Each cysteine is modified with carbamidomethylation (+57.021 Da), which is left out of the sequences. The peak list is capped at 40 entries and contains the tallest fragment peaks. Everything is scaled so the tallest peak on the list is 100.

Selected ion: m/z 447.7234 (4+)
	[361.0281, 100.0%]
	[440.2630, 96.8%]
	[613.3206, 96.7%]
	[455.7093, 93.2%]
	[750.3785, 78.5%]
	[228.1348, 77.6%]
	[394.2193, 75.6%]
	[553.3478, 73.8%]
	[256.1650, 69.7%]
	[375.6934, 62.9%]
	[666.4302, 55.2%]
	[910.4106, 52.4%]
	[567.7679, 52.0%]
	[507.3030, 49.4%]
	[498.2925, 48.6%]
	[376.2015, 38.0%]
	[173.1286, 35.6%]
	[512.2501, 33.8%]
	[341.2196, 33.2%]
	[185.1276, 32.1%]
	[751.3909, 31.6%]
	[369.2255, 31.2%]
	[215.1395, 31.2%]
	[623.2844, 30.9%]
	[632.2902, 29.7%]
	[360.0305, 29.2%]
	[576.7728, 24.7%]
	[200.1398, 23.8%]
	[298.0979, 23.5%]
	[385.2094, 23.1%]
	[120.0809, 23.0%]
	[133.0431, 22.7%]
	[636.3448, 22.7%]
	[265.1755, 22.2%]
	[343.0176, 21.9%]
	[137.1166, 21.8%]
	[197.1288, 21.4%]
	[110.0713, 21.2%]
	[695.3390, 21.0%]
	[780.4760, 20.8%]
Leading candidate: K(+8)QELEEICHDLEAR(+10) 0.99
Theoretical neutral mass: 1786.8639 Da
Error: +0.4 ppm
Intensity explained: 53%
Bonds covered: 12 of 13
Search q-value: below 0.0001
Organism: Homo sapiens
Precursor neutral mass: 1786.864 Da
Order not fixed by the main ion series: K1-Q2
Explained peaks: 185.1276 (y1); 256.1650 (y2); 385.2094 (y3); 498.2925 (y4); 613.3206 (y5); 750.3785 (y6); 375.6934 (y6(2+)); 910.4106 (y7); 455.7093 (y7(2+)); 512.2501 (y8(2+)); 576.7728 (y9(2+)); 265.1755 (b2); 394.2193 (b3); 507.3030 (b4); 636.3448 (b5); 567.7679 (y9-H2O(2+)); 632.2902 (y10-H2O(2+)); 298.0979 (CH internal); 110.0713 (immonium H); 133.0431 (immonium C(cam))

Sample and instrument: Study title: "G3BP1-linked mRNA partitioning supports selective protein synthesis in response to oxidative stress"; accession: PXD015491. The sample was prepared from Homo sapiens. The study asks how the stress granule nucleator G3BP1 partitions mRNAs and proteins under arsenite-induced oxidative stress in prostate cancer PC-3 cells. For proteomics, APEX proximity labelling compared heavy SILAC cells expressing APEX-G3BP1 with light SILAC cells expressing empty APEX vector, with or without arsenite. Biotinylated proteins were pulled down with streptavidin and the light and heavy samples were mixed per run. Sample details: strain: PC-3; material: cells; extract: streptavidin pull-down of APEX-biotinylated proteins; silac mix: light empty-vector APEX control and heavy APEX-G3BP1. The digestion used trypsin. Instrument: Orbitrap Fusion Lumos, HCD.